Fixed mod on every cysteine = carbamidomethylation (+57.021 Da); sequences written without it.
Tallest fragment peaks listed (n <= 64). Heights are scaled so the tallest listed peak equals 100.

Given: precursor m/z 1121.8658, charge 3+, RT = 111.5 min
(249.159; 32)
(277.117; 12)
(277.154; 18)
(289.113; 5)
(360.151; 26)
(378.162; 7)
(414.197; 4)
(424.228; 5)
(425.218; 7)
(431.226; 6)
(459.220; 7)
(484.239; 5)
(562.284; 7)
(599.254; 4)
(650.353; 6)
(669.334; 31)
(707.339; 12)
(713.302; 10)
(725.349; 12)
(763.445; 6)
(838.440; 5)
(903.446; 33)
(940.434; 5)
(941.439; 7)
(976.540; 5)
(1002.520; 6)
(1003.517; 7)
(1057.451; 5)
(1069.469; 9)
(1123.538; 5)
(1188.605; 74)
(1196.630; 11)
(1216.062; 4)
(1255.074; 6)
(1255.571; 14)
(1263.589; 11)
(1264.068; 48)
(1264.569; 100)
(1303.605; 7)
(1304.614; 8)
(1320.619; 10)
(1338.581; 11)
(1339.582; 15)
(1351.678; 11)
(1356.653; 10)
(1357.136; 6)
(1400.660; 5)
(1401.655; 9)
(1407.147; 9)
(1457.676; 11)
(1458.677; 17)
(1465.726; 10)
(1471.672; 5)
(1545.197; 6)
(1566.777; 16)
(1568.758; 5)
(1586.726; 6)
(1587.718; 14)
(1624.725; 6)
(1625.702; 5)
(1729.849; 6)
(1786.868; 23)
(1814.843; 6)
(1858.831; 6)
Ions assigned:
425.218: y3
669.334: y5
903.446: y7
1002.520: y8
1303.605: y11
1400.660: y12
1457.676: y13
1586.726: y14
1263.589: y23(2+)
277.154: b2
424.228: b3
725.349: b6
838.440: b7
1255.074: y23-17(2+)
707.339: b6-18
249.159: a2
414.197: internal-QVEG
484.239: internal-PGSLE
1003.517: y8 isotope
1255.571: y23-17(2+) isotope
1304.614: y11 isotope
1458.677: y13 isotope
Top hit: YIFETALPGSLENDQVEGPN[Deamidated]GEVPHPFSYR (0.85)
Mods: deamidation on N20 | Molecular formula: C152H219N37O50 | Calculated monoisotopic mass: 3362.5732 Da | Precursor error: +0.7 ppm | Share of listed intensity explained: 32% | Bond coverage: 12 of 29 | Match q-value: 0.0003 | From protein: Oxalate decarboxylase (BATR1942_14555, A0ABN3ZFJ5) | Protein's organism: Bacillus atrophaeus | Observed mass: 3362.576 Da | Residues whose order the peaks leave open: Y1-I2, E4-A6, P8-V16, N20-E22, P24-H25, P26-F27, S28-R30

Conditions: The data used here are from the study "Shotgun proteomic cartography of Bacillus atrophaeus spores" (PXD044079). The biological source of the sample is Bacillus atrophaeus ATCC 9372. Conditions of this sample: strain: ATCC 9372; material: spores; extract: SDS-PAGE single band, trypsin digest. The proteins underwent trypsin digestion. Spectra were acquired on Q Exactive HF.